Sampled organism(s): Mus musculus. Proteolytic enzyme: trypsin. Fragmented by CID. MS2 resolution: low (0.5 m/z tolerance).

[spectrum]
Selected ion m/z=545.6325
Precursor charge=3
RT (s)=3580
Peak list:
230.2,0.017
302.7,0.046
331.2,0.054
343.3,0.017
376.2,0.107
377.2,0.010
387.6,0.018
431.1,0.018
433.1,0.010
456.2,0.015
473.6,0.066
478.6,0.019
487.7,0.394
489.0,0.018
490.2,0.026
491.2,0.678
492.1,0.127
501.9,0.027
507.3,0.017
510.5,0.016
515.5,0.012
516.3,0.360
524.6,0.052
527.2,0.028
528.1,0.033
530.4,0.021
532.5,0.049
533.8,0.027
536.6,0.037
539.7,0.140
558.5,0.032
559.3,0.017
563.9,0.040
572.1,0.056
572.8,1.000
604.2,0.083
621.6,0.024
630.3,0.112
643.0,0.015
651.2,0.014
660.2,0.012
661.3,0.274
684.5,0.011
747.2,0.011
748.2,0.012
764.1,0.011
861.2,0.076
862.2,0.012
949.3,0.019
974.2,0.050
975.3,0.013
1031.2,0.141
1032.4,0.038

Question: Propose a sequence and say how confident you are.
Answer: (+229.16)-C(+57.02)LEDNLGIDK(+229.16) (prob. 99%)

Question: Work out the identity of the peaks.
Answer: 302.7 -> y3++, 331.2 -> y4++, 376.2 -> y1+, 377.2 -> y1+ 13C, 487.7 -> b6++, 491.2 -> y2+, 492.1 -> y2+ 13C, 516.3 -> b7++, 539.7 -> precursor-H2O+++, 572.8 -> b8++, 604.2 -> y3+, 630.3 -> b9++, 661.3 -> y4+, 861.2 -> b5+, 862.2 -> b5+ 13C, 974.2 -> b6+, 975.3 -> b6+ 13C, 1031.2 -> b7+

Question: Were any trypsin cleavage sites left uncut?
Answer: No site was missed.

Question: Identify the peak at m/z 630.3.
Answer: m/z 630.3, ion b9++, the first 9 residues (CLEDNLGID), charge 2+.

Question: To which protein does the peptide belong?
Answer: Excitatory amino acid transporter 2 (Slc1a2, P43006), residues 373 to 382 (other genes whose proteins hold it: 1).